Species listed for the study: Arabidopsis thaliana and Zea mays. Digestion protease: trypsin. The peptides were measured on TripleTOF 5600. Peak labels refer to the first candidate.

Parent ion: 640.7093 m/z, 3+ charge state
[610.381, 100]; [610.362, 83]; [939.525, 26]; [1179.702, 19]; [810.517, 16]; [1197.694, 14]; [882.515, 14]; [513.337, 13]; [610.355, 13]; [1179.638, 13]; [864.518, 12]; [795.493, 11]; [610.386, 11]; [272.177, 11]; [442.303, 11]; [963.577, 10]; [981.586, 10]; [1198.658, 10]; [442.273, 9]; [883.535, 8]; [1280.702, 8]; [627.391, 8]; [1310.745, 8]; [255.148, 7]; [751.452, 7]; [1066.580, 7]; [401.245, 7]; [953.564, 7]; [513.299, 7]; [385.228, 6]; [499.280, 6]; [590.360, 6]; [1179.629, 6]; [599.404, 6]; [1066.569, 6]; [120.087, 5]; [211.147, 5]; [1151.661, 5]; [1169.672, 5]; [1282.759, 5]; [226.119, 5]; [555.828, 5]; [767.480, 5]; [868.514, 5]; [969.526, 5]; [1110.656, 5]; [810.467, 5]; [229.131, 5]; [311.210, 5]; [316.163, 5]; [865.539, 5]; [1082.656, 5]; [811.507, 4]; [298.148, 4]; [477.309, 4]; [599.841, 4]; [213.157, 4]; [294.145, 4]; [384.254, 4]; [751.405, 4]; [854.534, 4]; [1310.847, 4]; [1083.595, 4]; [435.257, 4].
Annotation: 272.177 y2 +PR, 442.273 y4 +GL, 513.299 y5 +A, 610.362 y6 +P, 810.467 y8 +SL, 939.525 y9 +E, 211.147 b2 +LP, 627.391 b5 +FRL, 795.493 b7 +PA, 882.515 b8 +S, 981.586 b9 +V, 1110.656 b10 +E, 555.828 b10^2+, 1197.694 b11 +S, 1310.745 b12 +L, 255.148 y2-17, 864.518 b8-18, 963.577 b9-18, 1179.638 b11-18, 599.404 a5, 854.534 a8, 1169.672 a11, 1282.759 a12, 226.119 internal PAG
Assignment: LPFRLPASVESLPAGLPR
Posterior probability: 99%
Other possibilities: none close
Formula: C89H146N24O23; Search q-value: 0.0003; Neutral mass: 1919.106 Da; Residues whose order the peaks leave open: L1-P2, F3-L5, P6-A7, G15-L16, P17-R18